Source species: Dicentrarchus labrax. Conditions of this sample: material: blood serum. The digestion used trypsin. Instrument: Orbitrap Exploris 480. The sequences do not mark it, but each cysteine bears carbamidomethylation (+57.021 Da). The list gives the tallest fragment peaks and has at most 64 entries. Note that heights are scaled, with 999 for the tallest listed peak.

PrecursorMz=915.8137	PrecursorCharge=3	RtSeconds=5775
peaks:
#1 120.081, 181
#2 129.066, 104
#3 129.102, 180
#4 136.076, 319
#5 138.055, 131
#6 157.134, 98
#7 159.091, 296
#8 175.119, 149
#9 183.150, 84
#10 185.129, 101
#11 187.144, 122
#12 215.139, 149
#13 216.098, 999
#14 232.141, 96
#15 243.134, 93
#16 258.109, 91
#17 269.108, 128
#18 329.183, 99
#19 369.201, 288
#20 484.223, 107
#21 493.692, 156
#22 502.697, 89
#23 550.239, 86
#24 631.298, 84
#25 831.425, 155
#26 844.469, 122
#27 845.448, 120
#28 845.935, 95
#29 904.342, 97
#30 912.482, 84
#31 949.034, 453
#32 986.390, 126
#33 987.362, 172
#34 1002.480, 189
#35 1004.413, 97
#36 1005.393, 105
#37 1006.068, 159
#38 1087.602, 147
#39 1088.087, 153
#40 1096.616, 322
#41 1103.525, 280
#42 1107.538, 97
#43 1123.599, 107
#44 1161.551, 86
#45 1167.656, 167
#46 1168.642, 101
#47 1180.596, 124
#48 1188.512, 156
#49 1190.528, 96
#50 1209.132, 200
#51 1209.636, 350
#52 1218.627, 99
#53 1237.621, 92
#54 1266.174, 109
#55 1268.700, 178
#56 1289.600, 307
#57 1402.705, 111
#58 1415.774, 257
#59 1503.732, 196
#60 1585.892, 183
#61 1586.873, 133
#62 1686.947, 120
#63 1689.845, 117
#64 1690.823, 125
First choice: TNIGNAYN(+0.98)PLTGIFTAPVKGLYYTR 75%; or TNIGN(+0.98)AYNPLTGIFTAPVKGLYYTR 15%
The doubt is over which residue is modified.
Protein match: C1q domain-containing protein (LOC127368403, A0A8C4E9R9); Taxon: Dicentrarchus labrax; Precursor neutral mass: 2744.419 Da
Fragment matches, taking the likeliest candidate:
120.081 F immonium
136.076 Y immonium
175.119 y1
216.098 b2
329.183 b3
949.034 y17²⁺
1088.087 y19²⁺
1096.616 y9
1123.599 y20²⁺
1167.656 y10
1209.132 y22²⁺
1209.636 y22²⁺ iso1
1268.700 y11
1415.774 y12
1585.892 y14
1686.947 y15